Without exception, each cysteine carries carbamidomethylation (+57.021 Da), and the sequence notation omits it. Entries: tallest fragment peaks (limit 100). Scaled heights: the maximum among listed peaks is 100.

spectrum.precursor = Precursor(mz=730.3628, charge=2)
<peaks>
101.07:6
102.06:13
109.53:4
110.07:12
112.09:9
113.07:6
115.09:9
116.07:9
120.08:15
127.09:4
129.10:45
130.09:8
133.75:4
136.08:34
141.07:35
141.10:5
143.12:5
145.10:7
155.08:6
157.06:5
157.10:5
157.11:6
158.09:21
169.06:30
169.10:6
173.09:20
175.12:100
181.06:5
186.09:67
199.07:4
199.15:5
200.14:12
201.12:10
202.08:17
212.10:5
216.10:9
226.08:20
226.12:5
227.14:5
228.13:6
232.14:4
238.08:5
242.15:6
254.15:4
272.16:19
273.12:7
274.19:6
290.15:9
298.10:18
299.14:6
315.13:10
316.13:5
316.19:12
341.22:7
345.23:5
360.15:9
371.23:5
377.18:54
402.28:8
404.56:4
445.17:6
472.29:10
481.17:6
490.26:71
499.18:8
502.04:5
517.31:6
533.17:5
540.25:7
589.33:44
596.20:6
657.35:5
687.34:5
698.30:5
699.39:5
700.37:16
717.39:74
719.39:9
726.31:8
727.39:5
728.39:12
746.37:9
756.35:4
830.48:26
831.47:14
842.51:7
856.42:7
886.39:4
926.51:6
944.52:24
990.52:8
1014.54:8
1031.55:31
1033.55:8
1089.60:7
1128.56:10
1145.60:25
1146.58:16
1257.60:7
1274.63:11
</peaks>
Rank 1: ANENSNIQVLSDR
Probability: 0.99
PTMs: none | Elemental formula: C58H98N20O24 | Backbone bonds with an ion: 11 of 12 | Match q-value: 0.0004 | Source protein: Pre-mRNA 3'-end-processing factor FIP1 (Fip1l1, Q9D824) | Precursor neutral mass: 1458.711 Da
What each peak is: 101.07 is Q immonium; 102.06 is E immonium; 112.09 is R-NH3 immonium; 157.11 is y1-H2O; 158.09 is a2; 169.06 is b2-NH3; 175.12 is y1; 186.09 is b2; 200.14 is internal-NI-CO; 201.12 is internal-LS; 202.08 is internal-NS; 228.13 is internal-NI; 242.15 is internal-IQ; 273.12 is y2-NH3; 290.15 is y2; 298.10 is b3-NH3; 315.13 is b3; 316.13 is internal-NSN; 341.22 is internal-IQV; 360.15 is y3-NH3; 377.18 is y3; 445.17 is internal-NENS; 490.26 is y4; 499.18 is b5-NH3; 589.33 is y5; 699.39 is y6-H2O; 700.37 is y6-NH3; 717.39 is y6; 726.31 is b7-NH3; 830.48 is y7; 926.51 is y8-H2O; 944.52 is y8; 1031.55 is y9; 1128.56 is y10-NH3; 1145.60 is y10; 1274.63 is y11

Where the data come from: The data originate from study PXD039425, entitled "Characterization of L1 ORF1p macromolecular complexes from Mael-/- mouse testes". This sample is of Mus musculus origin. Experimental condition: strain: C57BL/6; material: testis extract; genotype: Mael knockout; time: 3 months of age; treatment: anti-ORF1p immunoprecipitation; rnase treatment: none. The digestion used trypsin. Acquisition details: instrument Q Exactive, fragmentation HCD.